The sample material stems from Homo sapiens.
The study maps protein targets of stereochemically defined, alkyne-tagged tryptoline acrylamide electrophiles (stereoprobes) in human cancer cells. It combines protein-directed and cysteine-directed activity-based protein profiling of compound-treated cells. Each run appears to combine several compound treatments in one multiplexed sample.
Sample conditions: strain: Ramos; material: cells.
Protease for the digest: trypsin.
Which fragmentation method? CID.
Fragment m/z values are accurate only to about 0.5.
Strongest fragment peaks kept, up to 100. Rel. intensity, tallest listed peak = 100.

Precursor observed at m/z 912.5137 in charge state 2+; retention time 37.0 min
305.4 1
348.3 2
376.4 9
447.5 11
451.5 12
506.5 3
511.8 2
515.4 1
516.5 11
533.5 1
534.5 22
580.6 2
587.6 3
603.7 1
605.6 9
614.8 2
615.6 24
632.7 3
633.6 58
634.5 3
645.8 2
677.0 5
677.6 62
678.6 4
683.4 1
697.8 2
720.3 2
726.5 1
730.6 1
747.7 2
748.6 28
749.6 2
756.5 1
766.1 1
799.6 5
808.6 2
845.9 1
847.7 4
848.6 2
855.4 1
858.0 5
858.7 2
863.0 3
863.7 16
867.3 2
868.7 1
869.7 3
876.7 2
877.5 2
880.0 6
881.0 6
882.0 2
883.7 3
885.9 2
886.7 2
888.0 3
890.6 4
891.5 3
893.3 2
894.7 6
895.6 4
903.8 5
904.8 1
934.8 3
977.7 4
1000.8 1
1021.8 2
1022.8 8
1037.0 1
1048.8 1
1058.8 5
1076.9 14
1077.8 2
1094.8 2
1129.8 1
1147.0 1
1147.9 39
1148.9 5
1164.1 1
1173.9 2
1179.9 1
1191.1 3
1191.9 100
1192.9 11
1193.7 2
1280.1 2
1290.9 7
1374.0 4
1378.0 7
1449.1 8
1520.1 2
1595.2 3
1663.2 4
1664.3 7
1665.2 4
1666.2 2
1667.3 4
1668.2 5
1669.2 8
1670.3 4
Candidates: {"[TMTpro]-AASVPC[Carbamidomethyl]SVAPEK[TMTpro]": "almost certain, 99%"}
Molecular formula: C67[13C]14H136N16[15N]4O24S; Theoretical neutral mass: 1823.0108 Da; Bond coverage: 10 of 11; Protein: Protein FAM117A (FAM117A, Q9C073); Precursor neutral mass: 1823.013 Da
Assigned peaks: 451.5 = y1 +K[TMTpro]; 580.6 = y2 +E; 677.6 = y3 +P; 748.6 = y4 +A; 847.7 = y5 +V; 934.8 = y6 +S; 1191.9 = y8 +PC[Carbamidomethyl]; 1290.9 = y9 +V; 1378.0 = y10 +S; 1449.1 = y11 +A; 376.4 = b1 +[TMTpro]-A; 447.5 = b2 +A; 534.5 = b3 +S; 633.6 = b4 +V; 890.6 = b6 +PC[Carbamidomethyl]; 977.7 = b7 +S; 1076.9 = b8 +V; 1147.9 = b9 +A; 1374.0 = b11 +PE; 1173.9 = y8-H2O; 516.5 = b3-H2O; 615.6 = b4-H2O; 1058.8 = b8-H2O; 506.5 = a3; 605.6 = a4; 903.8 = precursor-H2O++; 634.5 = b4 13C; 678.6 = y3 13C; 749.6 = y4 13C; 848.6 = y5 13C; 891.5 = b6 13C; 1077.8 = b8 13C; 1148.9 = b9 13C; 1192.9 = y8 13C